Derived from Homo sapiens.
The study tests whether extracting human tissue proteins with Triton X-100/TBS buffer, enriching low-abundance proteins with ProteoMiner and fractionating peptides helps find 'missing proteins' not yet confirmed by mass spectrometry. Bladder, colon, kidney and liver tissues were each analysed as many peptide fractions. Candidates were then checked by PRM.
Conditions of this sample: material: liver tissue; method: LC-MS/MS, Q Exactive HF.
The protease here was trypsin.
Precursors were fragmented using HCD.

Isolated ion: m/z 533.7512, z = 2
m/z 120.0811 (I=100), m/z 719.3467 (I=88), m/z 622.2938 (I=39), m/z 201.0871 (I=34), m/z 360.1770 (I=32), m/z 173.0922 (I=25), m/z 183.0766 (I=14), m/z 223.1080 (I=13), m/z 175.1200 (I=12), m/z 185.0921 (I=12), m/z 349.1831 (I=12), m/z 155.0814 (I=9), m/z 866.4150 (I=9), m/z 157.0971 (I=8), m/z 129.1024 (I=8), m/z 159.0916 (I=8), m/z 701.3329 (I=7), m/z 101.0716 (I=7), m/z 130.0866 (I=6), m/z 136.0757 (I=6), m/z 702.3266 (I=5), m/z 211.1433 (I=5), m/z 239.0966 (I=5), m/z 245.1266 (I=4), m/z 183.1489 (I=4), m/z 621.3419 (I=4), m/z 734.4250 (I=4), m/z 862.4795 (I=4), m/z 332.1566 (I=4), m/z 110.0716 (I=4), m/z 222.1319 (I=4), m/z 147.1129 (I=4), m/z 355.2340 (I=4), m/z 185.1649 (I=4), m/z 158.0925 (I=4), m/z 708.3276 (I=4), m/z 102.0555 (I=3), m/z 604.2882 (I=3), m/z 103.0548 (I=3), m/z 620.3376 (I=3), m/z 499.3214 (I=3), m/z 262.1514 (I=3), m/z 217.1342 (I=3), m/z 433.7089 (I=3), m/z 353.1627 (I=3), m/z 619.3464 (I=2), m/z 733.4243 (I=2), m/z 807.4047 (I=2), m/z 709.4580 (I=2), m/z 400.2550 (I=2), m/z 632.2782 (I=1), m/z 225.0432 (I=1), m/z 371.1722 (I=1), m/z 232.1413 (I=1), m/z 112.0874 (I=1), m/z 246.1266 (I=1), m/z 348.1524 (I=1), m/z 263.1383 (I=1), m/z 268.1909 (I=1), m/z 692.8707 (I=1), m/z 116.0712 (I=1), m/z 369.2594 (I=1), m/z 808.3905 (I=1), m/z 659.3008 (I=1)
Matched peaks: 102.0555 [a1] | 112.0874 [imm R-NH3] | 120.0811 [imm F] | 157.0971 [int(PS-CO)] | 158.0925 [y1-NH3] | 159.0916 [imm W] | 173.0922 [a2] | 175.1200 [y1] | 183.0766 [b2-H2O] | 185.0921 [int(PS)] | 201.0871 [b2] | 245.1266 [y2-NH3] | 262.1514 [y2] | 332.1566 [y3-NH3] | 348.1524 [b3] | 349.1831 [y3] | 353.1627 [int(PSW-H2O)] | 360.1770 [y6^2] | 371.1722 [int(PSW)] | 433.7089 [y7^2] | 604.2882 [y5-H2O] | 622.2938 [y5] | 701.3329 [y6-H2O] | 702.3266 [y6-NH3] | 719.3467 [y6] | 866.4150 [y7]
Putative peptide: EAFPSWSSR
Estimated confidence: firm
Elemental formula: C48H67N13O15
Precursor error: -0.1 ppm
Intensity explained: 77%
Cleavages seen: 6 of 8
Protein: 2-aminomuconic semialdehyde dehydrogenase (ALDH8A1, Q9H2A2)